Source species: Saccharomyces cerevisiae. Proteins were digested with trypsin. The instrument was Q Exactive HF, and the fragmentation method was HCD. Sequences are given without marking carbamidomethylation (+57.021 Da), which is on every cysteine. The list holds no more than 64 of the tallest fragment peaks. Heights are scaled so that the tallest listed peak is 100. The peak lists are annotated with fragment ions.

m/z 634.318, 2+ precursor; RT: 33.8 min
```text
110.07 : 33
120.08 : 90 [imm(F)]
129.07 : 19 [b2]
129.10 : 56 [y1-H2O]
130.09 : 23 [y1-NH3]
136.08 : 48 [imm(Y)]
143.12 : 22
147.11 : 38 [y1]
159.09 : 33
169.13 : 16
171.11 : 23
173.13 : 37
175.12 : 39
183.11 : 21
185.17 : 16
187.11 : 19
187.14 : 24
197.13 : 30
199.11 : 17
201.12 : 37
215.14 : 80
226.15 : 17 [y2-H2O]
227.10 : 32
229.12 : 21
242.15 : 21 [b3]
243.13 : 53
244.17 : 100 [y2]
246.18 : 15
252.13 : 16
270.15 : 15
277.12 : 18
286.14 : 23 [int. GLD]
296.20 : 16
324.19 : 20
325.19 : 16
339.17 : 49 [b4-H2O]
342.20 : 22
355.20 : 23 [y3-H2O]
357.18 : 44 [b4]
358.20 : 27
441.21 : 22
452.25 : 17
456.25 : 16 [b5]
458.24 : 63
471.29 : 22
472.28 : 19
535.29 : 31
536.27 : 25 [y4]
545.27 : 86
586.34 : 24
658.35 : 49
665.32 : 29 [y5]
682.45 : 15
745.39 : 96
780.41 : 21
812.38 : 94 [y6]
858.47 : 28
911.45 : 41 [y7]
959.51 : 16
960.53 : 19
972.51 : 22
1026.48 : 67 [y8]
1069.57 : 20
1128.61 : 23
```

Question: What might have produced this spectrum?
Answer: AGLDVFEYEPK
Assignment confidence: fairly confident, 90%

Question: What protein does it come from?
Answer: Glyoxylate reductase 1 (GOR1, P53839), residues 275 to 285.

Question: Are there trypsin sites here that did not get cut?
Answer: Zero missed sites.

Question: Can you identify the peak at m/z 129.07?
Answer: m/z 129.07 is labelled b2, which refers to the first 2 residues (AG), charge 1+.

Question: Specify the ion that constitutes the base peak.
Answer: m/z 244.17 is y2: the last 2 residues (PK), charge 1+.